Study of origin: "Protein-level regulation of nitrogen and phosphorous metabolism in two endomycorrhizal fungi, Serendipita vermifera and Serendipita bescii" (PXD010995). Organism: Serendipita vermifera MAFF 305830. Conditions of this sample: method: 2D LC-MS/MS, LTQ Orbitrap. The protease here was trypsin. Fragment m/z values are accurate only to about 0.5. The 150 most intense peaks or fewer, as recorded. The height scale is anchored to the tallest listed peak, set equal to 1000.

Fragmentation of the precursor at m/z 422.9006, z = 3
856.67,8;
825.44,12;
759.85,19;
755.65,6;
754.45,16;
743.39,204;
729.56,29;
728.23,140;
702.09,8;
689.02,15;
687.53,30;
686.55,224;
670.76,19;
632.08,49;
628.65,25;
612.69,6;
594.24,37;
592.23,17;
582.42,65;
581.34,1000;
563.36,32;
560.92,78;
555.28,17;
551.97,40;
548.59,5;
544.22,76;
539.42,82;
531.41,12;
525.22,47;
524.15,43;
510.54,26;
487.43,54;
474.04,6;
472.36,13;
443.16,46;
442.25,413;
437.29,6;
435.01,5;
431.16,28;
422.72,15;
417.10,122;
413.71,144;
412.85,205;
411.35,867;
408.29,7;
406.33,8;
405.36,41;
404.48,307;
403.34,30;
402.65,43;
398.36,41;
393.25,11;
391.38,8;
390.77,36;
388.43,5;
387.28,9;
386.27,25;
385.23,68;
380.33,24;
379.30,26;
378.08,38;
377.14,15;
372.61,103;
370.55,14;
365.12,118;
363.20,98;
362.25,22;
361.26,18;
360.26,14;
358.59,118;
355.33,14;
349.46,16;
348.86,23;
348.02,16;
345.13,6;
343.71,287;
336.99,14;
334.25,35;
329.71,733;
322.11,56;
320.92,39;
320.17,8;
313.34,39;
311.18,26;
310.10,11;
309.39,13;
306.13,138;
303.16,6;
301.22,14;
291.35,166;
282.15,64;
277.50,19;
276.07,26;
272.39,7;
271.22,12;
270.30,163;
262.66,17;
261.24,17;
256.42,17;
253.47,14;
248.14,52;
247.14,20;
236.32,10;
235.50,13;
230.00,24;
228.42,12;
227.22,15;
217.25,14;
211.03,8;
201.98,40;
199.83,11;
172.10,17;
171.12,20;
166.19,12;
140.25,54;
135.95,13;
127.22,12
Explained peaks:
m/z 248.14: y2
m/z 270.30: b5^2
m/z 291.35: y5^2
m/z 343.71: b6^2
m/z 363.20: b7-H2O^2
m/z 365.12: y6^2
m/z 372.61: b7^2
m/z 385.23: b3
m/z 386.27: b3 13C
m/z 404.48: y7-H2O^2
m/z 411.35: y3
m/z 417.10: p-H2O^3
m/z 442.25: b4
m/z 443.16: b4 13C
m/z 539.42: b5
m/z 560.92: b10^2
m/z 581.34: y5
m/z 582.42: y5 13C
m/z 686.55: b6
m/z 687.53: b6 13C
m/z 728.23: y6
m/z 743.39: b7
Best hit: RVEGPFGLYTK
ID confidence: 99%
Elemental formula: C59H91N15O16
Theoretical neutral mass: 1265.6768 Da
Precursor error: +2.5 ppm
Explained intensity: 59%
Cleavages seen: 8 of 10
Source protein: Uncharacterized protein (M408DRAFT_66421, A0A0C2WX76)
Species: Serendipita vermifera
Order taken from the database: R1-E3